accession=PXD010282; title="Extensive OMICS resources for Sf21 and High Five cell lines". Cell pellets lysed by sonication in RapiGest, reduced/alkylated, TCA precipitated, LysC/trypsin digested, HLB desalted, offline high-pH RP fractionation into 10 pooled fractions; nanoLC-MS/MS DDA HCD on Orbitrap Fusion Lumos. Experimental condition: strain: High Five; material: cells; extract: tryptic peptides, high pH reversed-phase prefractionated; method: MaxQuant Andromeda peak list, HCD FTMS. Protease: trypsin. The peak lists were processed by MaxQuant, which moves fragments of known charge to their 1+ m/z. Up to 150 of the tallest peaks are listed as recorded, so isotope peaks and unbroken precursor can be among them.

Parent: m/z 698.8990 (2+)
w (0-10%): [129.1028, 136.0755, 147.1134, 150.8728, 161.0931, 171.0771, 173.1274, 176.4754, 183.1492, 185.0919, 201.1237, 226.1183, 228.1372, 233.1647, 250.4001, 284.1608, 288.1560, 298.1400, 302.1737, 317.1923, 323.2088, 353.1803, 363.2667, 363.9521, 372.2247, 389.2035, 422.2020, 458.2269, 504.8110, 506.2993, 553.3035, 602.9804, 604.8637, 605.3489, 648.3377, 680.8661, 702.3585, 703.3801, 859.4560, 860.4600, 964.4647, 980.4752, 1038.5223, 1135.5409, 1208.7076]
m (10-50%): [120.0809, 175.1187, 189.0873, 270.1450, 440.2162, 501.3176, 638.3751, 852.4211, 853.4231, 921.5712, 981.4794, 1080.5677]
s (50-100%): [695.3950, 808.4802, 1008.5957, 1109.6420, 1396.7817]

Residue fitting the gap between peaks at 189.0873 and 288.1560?
They sit 99.0687 apart, and that matches valine (V) (residue mass 99.0684).

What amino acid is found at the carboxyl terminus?
The residue is arginine (R).

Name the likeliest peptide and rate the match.
STVTSLLGHALAAR (confidence 99%)

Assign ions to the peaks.
161.0931: a2 | 171.0771: b2-H2O | 173.1274: int(TV-CO) | 175.1187: y1 | 189.0873: b2 | 201.1237: int(TV) | 270.1450: b3-H2O | 284.1608: int(TVT-H2O) | 288.1560: b3 | 302.1737: int(TVT) | 317.1923: y3 | 389.2035: b4 | 458.2269: b5-H2O | 501.3176: y5 | 604.8637: y12^2 | 638.3751: y6 | 695.3950: y7 | 808.4802: y8 | 921.5712: y9 | 1008.5957: y10 | 1109.6420: y11 | 1208.7076: y12

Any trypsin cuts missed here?
No.